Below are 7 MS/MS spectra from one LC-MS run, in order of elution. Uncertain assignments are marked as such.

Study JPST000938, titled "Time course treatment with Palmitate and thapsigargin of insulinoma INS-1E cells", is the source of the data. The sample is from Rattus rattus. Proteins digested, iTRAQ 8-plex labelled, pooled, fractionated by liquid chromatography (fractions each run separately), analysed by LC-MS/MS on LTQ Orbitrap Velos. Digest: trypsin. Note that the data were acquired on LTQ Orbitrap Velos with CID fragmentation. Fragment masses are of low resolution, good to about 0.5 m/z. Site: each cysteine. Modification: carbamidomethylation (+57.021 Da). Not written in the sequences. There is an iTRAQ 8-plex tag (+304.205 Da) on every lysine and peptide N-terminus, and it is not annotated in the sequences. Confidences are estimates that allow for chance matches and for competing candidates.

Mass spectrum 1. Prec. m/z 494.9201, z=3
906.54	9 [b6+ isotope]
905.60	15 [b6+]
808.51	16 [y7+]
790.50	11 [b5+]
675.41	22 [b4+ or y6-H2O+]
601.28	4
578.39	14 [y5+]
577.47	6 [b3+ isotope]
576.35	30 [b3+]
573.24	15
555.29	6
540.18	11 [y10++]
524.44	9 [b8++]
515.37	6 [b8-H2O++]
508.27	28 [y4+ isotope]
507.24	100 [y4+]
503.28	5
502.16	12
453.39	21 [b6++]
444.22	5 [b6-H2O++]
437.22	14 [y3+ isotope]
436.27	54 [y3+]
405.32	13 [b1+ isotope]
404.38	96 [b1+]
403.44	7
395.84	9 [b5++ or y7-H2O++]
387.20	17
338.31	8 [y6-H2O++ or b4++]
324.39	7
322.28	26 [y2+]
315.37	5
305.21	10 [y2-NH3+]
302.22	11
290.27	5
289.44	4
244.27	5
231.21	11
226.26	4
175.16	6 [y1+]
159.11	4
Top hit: VN[Deamidated]GVDDAANFR
Confidence: good, 95%

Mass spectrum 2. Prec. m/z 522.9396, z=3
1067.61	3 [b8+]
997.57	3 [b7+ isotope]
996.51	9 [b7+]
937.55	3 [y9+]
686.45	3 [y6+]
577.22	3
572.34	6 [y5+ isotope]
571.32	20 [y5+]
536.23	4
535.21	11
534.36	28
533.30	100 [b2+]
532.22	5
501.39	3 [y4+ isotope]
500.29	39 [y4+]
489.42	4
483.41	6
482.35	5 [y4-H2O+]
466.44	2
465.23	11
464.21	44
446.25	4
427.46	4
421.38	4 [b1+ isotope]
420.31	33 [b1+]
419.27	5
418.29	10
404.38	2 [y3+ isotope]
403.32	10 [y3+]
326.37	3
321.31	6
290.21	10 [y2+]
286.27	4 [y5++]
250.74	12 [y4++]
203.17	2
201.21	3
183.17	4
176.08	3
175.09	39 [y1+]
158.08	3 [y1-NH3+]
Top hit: DLPD[Dehydrated]GPDAPIDR
Confidence: fair, 75%
Other contenders: DLPDGPD[Dehydrated]APIDR [speculative, 10%]
Localization is not certain.

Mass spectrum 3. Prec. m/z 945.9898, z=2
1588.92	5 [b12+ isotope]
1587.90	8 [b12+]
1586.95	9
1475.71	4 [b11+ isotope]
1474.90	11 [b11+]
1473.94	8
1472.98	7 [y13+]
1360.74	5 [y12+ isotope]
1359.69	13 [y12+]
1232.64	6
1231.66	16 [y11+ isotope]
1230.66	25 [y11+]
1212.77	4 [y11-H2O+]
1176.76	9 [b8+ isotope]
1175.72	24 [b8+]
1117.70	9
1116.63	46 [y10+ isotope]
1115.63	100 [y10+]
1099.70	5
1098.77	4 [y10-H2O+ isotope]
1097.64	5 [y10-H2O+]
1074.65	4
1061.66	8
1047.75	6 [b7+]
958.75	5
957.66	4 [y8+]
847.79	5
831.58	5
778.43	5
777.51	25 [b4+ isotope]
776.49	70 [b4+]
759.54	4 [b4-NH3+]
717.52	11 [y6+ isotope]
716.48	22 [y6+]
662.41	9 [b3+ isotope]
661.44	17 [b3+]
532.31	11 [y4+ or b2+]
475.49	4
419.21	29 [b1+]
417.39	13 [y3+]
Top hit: NLEN[Deamidated]GTLQPSDLER
Confidence: firm, 99%

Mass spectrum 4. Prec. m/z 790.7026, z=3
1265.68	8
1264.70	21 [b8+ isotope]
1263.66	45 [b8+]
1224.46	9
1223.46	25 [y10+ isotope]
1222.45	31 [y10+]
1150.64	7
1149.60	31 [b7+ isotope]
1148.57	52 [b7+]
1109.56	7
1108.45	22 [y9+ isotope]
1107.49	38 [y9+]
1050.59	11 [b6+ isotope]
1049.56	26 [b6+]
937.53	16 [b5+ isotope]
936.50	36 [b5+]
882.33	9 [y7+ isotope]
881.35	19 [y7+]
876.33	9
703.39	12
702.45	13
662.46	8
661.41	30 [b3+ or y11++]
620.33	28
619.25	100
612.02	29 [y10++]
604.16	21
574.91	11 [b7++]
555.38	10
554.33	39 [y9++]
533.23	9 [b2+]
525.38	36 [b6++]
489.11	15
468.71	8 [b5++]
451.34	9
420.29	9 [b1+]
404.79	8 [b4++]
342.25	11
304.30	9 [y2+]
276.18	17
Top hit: DLQM[Oxidation]QLVDPEDM[Dioxidation]PAMER
Confidence: tentative, 60%
Other contenders: DLQM[Oxidation]QLVDPEDMPAM[Dioxidation]ER [speculative, 25%]
Localization is not certain.

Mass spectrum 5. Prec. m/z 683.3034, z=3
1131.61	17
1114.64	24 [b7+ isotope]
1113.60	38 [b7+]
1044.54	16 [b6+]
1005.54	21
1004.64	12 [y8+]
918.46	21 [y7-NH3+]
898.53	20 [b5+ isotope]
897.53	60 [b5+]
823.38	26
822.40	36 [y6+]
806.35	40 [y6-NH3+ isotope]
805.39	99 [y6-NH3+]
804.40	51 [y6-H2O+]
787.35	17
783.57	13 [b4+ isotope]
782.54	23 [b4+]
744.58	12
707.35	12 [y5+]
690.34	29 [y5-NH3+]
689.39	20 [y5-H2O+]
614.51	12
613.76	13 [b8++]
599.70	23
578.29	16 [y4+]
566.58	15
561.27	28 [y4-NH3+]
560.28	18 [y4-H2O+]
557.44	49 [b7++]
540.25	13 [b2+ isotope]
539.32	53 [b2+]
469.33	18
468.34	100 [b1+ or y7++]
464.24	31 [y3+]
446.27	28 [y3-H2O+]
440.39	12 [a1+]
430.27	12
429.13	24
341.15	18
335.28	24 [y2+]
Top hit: YAQDDFS[Dehydrated]LDENECR
Confidence: good, 85%

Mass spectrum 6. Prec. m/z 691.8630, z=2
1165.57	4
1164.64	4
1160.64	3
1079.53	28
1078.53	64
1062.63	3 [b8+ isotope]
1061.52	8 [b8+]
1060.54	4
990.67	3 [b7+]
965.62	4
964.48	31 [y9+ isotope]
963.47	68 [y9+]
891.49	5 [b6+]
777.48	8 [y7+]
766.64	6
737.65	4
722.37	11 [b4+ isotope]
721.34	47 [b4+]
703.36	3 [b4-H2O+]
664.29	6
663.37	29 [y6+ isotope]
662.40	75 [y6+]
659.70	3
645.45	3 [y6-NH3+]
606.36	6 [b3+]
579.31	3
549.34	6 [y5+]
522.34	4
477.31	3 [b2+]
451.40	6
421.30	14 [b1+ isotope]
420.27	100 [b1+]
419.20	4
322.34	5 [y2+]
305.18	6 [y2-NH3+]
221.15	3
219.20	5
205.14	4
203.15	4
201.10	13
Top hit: N[Deamidated]GEDLGVAFR
Confidence: firm, 98%

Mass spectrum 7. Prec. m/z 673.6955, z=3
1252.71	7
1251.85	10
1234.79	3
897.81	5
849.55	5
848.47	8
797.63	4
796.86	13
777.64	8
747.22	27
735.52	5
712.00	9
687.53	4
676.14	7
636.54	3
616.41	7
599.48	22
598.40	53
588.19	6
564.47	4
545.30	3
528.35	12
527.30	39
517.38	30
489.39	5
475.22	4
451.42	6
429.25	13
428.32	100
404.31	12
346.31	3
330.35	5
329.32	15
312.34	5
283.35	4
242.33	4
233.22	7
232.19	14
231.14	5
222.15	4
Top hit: no peptide assigned